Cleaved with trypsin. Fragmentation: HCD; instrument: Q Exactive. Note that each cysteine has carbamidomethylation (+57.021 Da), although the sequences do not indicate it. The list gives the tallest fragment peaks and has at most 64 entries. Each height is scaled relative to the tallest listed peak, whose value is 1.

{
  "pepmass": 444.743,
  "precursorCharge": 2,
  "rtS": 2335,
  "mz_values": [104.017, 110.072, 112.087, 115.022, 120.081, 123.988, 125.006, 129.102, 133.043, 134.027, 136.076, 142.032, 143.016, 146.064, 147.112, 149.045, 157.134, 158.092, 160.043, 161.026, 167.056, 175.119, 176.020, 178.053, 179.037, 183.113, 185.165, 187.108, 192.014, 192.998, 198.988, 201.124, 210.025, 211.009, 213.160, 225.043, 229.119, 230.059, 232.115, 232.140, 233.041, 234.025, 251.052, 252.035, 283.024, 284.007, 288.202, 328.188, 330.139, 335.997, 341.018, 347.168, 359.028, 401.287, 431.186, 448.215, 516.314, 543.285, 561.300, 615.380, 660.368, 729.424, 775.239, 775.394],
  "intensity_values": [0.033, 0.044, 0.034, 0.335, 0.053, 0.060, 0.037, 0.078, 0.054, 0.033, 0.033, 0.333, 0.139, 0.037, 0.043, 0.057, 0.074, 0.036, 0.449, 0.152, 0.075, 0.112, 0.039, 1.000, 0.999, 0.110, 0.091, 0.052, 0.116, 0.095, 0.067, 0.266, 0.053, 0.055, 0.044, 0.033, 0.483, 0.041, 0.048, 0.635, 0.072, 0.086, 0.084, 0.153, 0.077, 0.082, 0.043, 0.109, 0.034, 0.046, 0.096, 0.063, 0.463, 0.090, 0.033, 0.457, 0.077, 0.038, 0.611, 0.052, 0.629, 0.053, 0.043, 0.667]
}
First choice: IDVLTDGR (confidence 0.99)
PTMs: none | Monoisotopic mass: 887.4712 Da | Share of listed intensity explained: 39% | Backbone bonds with an ion: 7 of 7 | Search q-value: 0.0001 | Observed mass: 887.471 Da | Residues the ladder does not order: none
Fragment assignments: 112.087 imm R-17 | 158.092 y1-17 | 175.119 y1 | 201.124 a2 | 229.119 b2 | 232.140 y2 | 328.188 b3 | 330.139 y3-17 | 347.168 y3 | 431.186 y4-17 | 448.215 y4 | 543.285 y5-18 | 561.300 y5 | 660.368 y6 | 775.394 y7